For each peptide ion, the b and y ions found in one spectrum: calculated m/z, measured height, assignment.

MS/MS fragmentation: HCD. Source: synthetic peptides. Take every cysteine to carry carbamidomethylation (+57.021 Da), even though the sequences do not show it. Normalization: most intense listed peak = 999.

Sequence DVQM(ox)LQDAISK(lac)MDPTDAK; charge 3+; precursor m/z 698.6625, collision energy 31
147.113 = 192 y1; 215.103 = 107 b2; 218.150 = 258 y2; 323.656 = 10 y6(2+); 333.177 = 62 y3; 343.161 = 203 b3;
389.176 = 207 y7(2+); 434.225 = 4 y4; 489.234 = 79 y8(2+); 490.197 = 177 b4; 531.277 = 999 y5; 532.750 = 48 y9(2+);
589.292 = 6 y10(2+); 603.281 = 127 b5; 624.811 = 9 y11(2+); 646.304 = 366 y6; 659.321 = 7 b11(2+); 682.324 = 12 y12(2+);
731.339 = 50 b6; 777.345 = 503 y7; 782.355 = 18 b13(2+); 802.895 = 6 y14(2+); 846.366 = 208 b7; 917.403 = 223 b8;
940.442 = 5 y16(2+); 977.461 = 194 y8; 1030.487 = 150 b9; 1064.493 = 517 y9; 1117.519 = 5 b10; 1177.577 = 37 y10;
1248.614 = 33 y11; 1363.641 = 17 y12

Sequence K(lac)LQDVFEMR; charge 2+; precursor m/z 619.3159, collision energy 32
175.119 = 138 y1; 279.150 = 3 b4(2+); 291.639 = 4 y4(2+); 306.159 = 261 y2; 314.207 = 286 b2; 341.173 = 5 y5(2+);
435.202 = 105 y3; 442.266 = 123 b3; 462.716 = 13 y7(2+); 557.293 = 65 b4; 582.270 = 288 y4; 656.361 = 15 b5;
681.339 = 282 y5; 796.366 = 427 y6; 803.430 = 1 b6; 924.424 = 999 y7; 932.472 = 6 b7; 1037.508 = 281 y8;
1063.513 = 2 b8

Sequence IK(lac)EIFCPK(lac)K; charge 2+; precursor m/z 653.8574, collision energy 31
147.113 = 259 y1; 314.207 = 648 b2; 347.229 = 121 y2; 352.205 = 45 b5(2+); 432.736 = 26 y6(2+); 443.250 = 595 b3;
444.282 = 999 y3; 480.747 = 16 b7(2+); 556.334 = 97 b4; 703.403 = 39 b5; 863.433 = 27 b6; 864.465 = 11 y6

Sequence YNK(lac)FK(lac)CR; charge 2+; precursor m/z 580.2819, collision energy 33
175.119 = 816 y1; 278.114 = 662 b2; 313.153 = 35 b4(2+); 478.230 = 999 b3; 625.298 = 50 b4; 825.414 = 58 b5;
882.450 = 58 y5

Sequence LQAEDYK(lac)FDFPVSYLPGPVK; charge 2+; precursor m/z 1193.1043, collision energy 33
147.113 = 155 y1; 242.150 = 442 b2; 313.187 = 80 b3; 343.234 = 246 y3; 400.255 = 95 y4; 497.308 = 999 y5;
610.392 = 109 y6; 1056.609 = 214 y10; 1465.773 = 140 y13

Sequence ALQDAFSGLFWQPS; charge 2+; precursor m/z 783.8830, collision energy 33
106.050 = 21 y1; 185.128 = 35 b2; 203.103 = 999 y2; 313.187 = 33 b3; 331.161 = 22 y3; 428.214 = 46 b4;
499.251 = 41 b5; 646.320 = 33 b6; 790.373 = 51 b8; 903.457 = 60 b9; 1050.526 = 23 b10; 1236.605 = 12 b11;
1364.663 = 15 b12

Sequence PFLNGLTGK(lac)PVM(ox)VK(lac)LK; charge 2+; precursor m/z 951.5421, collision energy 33
147.113 = 120 y1; 245.128 = 999 b2; 260.197 = 158 y2; 358.213 = 309 b3; 460.313 = 341 y3; 472.255 = 196 b4;
529.277 = 117 b5; 559.381 = 165 y4; 642.361 = 96 b6; 706.417 = 114 y5; 743.409 = 33 b7; 800.430 = 63 b8;
902.538 = 825 y7; 1000.546 = 124 b9; 1102.654 = 76 y8; 1159.676 = 307 y9; 1260.723 = 387 y10; 1343.703 = 26 b12;
1373.807 = 62 y11; 1430.829 = 117 y12; 1544.872 = 118 y13; 1657.956 = 35 y14

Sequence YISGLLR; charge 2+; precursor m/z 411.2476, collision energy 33
175.119 = 315 y1; 277.155 = 24 b2; 288.203 = 66 y2; 401.287 = 16 y3; 458.309 = 71 y4; 545.341 = 999 y5;
658.425 = 152 y6

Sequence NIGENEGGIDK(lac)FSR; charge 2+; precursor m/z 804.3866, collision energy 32
175.119 = 877 y1; 228.134 = 869 b2; 262.151 = 280 y2; 285.156 = 210 b3; 409.219 = 225 y3; 414.198 = 129 b4;
447.738 = 19 y7(2+); 528.241 = 6 b5; 540.770 = 9 y9(2+); 609.336 = 466 y4; 657.284 = 87 b6; 714.305 = 22 b7;
724.362 = 316 y5; 747.365 = 12 y13(2+); 771.327 = 7 b8; 837.446 = 134 y6; 894.468 = 487 y7; 951.489 = 914 y8;
1080.532 = 151 y9; 1194.575 = 375 y10; 1199.554 = 19 b11; 1323.618 = 163 y11; 1346.622 = 12 b12; 1380.639 = 999 y12

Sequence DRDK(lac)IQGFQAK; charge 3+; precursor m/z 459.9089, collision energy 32
147.113 = 514 y1; 218.150 = 192 y2; 247.142 = 25 y4(2+); 294.143 = 277 b4(2+); 339.682 = 8 y6(2+); 346.208 = 96 y3;
350.685 = 59 b5(2+); 387.162 = 171 b3; 396.224 = 20 y7(2+); 414.714 = 12 b6(2+); 493.277 = 47 y4; 496.282 = 2 y8(2+);
550.298 = 627 y5; 587.278 = 999 b4; 616.307 = 6 b10(2+); 631.846 = 74 y10(2+); 678.357 = 315 y6; 700.362 = 300 b5;
791.441 = 10 y7; 828.421 = 43 b6; 885.442 = 13 b7; 1032.511 = 3 b8